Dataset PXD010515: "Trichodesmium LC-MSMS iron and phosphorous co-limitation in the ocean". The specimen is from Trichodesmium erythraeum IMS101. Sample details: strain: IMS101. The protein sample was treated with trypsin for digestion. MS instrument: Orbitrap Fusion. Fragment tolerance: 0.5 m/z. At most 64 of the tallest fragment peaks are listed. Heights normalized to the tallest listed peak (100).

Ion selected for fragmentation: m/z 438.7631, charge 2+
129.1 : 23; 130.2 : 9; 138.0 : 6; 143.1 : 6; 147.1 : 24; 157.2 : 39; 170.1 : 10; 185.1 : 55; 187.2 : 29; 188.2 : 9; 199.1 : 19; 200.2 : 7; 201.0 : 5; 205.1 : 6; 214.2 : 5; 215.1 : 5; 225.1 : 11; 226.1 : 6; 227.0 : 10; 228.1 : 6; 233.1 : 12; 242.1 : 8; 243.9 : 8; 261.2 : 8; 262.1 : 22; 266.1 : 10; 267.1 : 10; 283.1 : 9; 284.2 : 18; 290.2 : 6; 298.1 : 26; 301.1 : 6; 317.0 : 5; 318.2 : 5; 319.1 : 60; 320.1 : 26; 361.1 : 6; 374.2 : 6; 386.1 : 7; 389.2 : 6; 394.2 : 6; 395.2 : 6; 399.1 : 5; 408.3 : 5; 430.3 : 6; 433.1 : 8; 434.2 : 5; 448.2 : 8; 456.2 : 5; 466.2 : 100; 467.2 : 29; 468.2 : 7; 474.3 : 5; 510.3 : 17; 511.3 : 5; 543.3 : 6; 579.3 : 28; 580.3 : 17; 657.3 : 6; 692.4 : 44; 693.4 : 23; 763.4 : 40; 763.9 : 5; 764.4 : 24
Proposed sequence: IALLFGDK
Match probability: 0.99
Mods: none
Molecular formula: C42H69N9O11
Precursor error: -0.0 ppm
Backbone bonds with an ion: 7 of 7
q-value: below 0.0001
Source protein: DUF4327 domain-containing protein (Tery_0622, Q118L0)
Protein's organism: Trichodesmium erythraeum
Precursor neutral mass: 875.512 Da
Order not shown by the fragments: none
Peaks accounted for:
y(1)	147.1
y(2)	262.1
y(3)	319.1
y(4)	466.2
y(5)	579.3
y(5)²⁺	290.2
y(6)	692.4
y(7)	763.4
b(2)	185.1
b(3)	298.1
y(1)-H2O	129.1
y(3)-H2O	301.1
y(4)-H2O	448.2
a(2)	157.2
y(4)+i	467.2
y(6)+i	693.4